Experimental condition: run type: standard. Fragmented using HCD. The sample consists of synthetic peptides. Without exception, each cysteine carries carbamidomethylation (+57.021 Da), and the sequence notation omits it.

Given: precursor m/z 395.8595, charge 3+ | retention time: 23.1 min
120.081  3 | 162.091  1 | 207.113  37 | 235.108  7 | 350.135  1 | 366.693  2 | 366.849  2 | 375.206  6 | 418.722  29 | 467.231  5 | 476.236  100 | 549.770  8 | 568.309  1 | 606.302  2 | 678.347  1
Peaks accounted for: y6^2+ 375.206 | y7^2+ 418.722 | y8^2+ 476.236 | y9^2+ 549.770 | y9^3+ 366.849 | b2 235.108 | b3 350.135 | y6-NH3^2+ 366.693 | y8-H2O^2+ 467.231 | a2 207.113 | imm. F 120.081
Ranking:
#1 SFDSPSSFRR (fairly confident)
Modified residues: none
Monoisotopic mass: 1184.5574 Da
Precursor mass error: -0.6 ppm
Explained intensity: 98%
Residues the ladder does not order: P5-R10